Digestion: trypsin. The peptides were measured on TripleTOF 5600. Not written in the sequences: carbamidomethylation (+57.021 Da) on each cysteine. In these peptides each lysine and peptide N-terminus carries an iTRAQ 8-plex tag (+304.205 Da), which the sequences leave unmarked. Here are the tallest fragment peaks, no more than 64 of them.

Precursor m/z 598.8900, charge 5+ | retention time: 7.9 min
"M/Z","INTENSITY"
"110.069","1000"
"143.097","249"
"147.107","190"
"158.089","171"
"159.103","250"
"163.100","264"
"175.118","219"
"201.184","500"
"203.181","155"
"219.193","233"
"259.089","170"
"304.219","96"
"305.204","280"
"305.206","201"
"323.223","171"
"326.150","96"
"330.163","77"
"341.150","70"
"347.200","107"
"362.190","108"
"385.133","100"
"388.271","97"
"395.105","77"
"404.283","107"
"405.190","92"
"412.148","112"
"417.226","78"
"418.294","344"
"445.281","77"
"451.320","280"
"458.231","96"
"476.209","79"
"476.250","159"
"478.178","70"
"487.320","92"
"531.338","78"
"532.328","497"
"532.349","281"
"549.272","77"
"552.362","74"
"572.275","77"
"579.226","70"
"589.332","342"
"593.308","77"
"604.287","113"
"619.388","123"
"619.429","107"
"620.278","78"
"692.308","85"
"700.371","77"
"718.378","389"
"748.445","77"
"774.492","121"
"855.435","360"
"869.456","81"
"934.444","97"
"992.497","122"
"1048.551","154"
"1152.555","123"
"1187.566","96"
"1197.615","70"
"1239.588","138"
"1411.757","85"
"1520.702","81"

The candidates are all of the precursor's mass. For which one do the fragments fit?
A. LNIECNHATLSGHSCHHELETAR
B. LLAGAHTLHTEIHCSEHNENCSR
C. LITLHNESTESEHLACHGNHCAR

Option A. The counts of b and y ions that match are 12 for A, 2 for B and 2 for C.

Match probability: 95%
Fragment annotation:
175.118 → y1
347.200 → y3
476.250 → y4
589.332 → y5
718.378 → y6
855.435 → y7
992.497 → y8
620.278 → y10 2+
418.294 → b1
532.349 → b2
1048.551 → b6
593.308 → b7 2+
158.089 → y1-NH3
458.231 → y4-H2O
700.371 → y6-H2O
1239.588 → b8-NH3
385.133 → int(HSC)
110.069 → imm H